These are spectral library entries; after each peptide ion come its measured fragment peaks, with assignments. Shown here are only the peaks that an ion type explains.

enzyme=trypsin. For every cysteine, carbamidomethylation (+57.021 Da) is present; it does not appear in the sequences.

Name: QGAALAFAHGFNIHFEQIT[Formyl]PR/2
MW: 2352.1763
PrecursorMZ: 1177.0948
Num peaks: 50
110.0713 44 imm. H
175.1188 100 y1
200.1027 29 internal GAA
255.1451 34 y2-17
257.1239 40 b3
266.1249 13 internal AHG
272.1713 404 y2
311.1345 86 b4-17
313.1866 31 internal GAAL
328.1621 48 b4
401.2130 66 y3
413.2499 15 a5
424.2180 106 b5-17
441.2462 14 b5
494.2706 25 b6-18
495.2549 143 b6-17
512.2818 27 b6
514.2988 38 y4
642.3559 74 y5
659.3517 14 b7
712.3772 36 b8-18
730.3821 20 b8
743.8773 14 y12^2
771.4001 67 y6
812.4041 116 y13^2
847.9232 43 y14^2
850.4215 60 b9-17
867.4456 62 b9
907.4411 35 b10-17
918.4650 99 y7
921.4568 61 y15^2
924.4633 31 b10
956.9759 65 y16^2
1013.5161 49 y17^2
1054.5115 25 b11-17
1055.5330 208 y8
1071.5270 24 b11
1084.5559 28 y19^2
1168.0890 278 precursor-18^2
1168.5847 999 precursor-17^2
1281.6434 49 b13-17
1282.6553 108 y10
1298.6632 25 b13
1429.7170 71 y11
1486.7428 270 y12
1623.8008 184 y13
1694.8375 132 y14
1841.9082 71 y15
1912.9572 43 y16
2064.9978 33 b19-17
Match confidence: high, 90%

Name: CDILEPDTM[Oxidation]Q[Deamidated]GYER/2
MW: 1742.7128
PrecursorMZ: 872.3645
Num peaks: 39
133.0429 63 a1
175.1188 45 y1
199.1799 37 internal IL-28
227.1743 44 internal IL
229.1179 21 internal DI
243.1332 42 internal LE
248.0690 42 a2
258.0537 23 b2-18
276.0644 810 b2
304.1605 10 y2
342.2014 31 internal DIL
356.2173 22 internal ILE
361.1531 294 a3
371.1371 29 b3-18
389.1480 999 b3
474.2370 73 a4
502.2316 103 b4
524.2455 93 y4
557.2269 61 y9^2
603.2799 34 a5
631.2737 46 b5
653.2880 31 y5
710.3112 11 b6-18
736.3250 10 y6-64
800.3204 20 y6
837.3705 86 y7-64
901.3711 123 y7
952.3961 28 y8-64
1016.3944 34 y8
1049.4514 646 y9-64
1095.4369 45 y9-18
1113.4493 862 y9
1178.4943 260 y10-64
1224.4779 85 y10-18
1242.4917 282 y10
1291.5784 170 y11-64
1355.5760 177 y11
1404.6604 23 y12-64
1468.6639 23 y12
Match confidence: very high, 99%

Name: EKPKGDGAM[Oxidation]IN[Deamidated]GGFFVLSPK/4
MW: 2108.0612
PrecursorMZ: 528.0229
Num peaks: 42
102.0552 32 a1
104.0531 26 imm. M
120.0808 999 imm. F
129.1021 330 y1-18
130.0861 55 y1-17
147.1126 124 y1
157.0971 25 y3-18^2
173.0556 20 internal GD
173.1281 39 internal LS-28
183.1125 21 internal LS-18
185.0919 22 internal SP
185.1645 48 internal VL-28
201.1232 44 internal LS
213.1592 28 internal VL
219.1488 105 internal FV-28
226.1543 93 y2-18
229.1177 22 internal IN[Deamidated]
230.0769 41 internal GDG
240.1337 172 b2-18
244.1650 415 y2
247.1433 46 internal FV
258.1442 37 b2
267.1490 34 internal FF-28
295.1438 22 internal FF
331.1968 216 y3
383.1972 38 b8-18^2
426.2709 104 y4-18
444.2807 250 y4
456.7147 57 b9-18^2
465.7197 39 b9^2
526.2606 37 internal PKGDGA
543.3489 273 y5
627.7935 30 b13-18^2
636.7955 45 b13^2
690.4167 225 y6
710.3281 30 b14^2
710.8333 34 b14^2 M+1
783.3940 23 b8
894.5037 22 y8
912.4241 25 b9-18
930.4325 40 b9
951.5270 21 y9
Match confidence: high, 95%

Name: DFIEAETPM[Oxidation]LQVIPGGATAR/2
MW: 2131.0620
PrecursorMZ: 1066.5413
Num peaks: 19
120.0807 109 imm. F
175.1187 85 y1
235.1072 104 a2
246.1561 22 y2
263.1022 260 b2
310.2119 19 internal VIP
347.2030 41 y3
376.1859 214 b3
390.2016 46 internal FIE
475.2571 24 y5
477.2344 35 a4
487.2175 25 b4-18
505.2282 272 b4
532.2834 23 y6
612.3087 30 y7-17
629.3350 999 y7
742.4195 88 y8
1627.8419 71 y16
1756.9006 21 y17
Match confidence: very high, 99%